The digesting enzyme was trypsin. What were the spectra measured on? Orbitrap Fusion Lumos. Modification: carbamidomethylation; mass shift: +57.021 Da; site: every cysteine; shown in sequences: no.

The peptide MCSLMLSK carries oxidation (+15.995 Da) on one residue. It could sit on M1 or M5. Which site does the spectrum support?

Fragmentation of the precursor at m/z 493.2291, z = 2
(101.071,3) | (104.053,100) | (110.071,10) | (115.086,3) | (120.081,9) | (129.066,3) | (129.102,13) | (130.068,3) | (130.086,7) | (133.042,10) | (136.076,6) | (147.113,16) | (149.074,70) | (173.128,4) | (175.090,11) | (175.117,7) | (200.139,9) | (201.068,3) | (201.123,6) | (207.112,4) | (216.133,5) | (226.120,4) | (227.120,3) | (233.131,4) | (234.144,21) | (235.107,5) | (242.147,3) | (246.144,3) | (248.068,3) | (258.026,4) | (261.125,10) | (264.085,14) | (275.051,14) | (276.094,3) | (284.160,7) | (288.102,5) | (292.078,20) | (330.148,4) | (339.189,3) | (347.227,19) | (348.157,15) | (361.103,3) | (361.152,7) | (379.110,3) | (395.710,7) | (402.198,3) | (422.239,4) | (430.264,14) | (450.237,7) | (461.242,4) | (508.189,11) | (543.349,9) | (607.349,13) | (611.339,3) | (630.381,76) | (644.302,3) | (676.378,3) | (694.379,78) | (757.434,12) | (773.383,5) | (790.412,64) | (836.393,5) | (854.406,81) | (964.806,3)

There is a fit between b2 at 292.078, y6 at 694.379 and y7 at 854.406 and M5, and none between b2 at 292.078, y6 at 694.379 and y7 at 854.406 and M1. The answer is M5, corresponding to MCSLM(ox)LSK.

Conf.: 0.99
Peak labels:
- immonium M, 104.053
- y1-H2O, 129.102
- y1-NH3, 130.086
- immonium C(cam), 133.042
- y1, 147.113
- int. SL-CO, 173.128
- int. SL, 201.123
- y2-H2O, 216.133
- int. LM(ox)-CO, 233.131
- y2, 234.144
- int. CS, 248.068
- int. LM(ox), 261.125
- a2, 264.085
- b2, 292.078
- int. SLM(ox)-H2O, 330.148
- y3, 347.227
- int. SLM(ox), 348.157
- b3-H2O, 361.103
- int. CSL, 361.152
- b3, 379.110
- y4-CH4SO, 430.264
- int. SLM(ox)L, 461.242
- int. CSLM(ox), 508.189
- y5-CH4SO, 543.349
- y5, 607.349
- y6-CH4SO, 630.381
- y6, 694.379
- y7-CH4SO, 790.412
- y7-H2O, 836.393
- y7, 854.406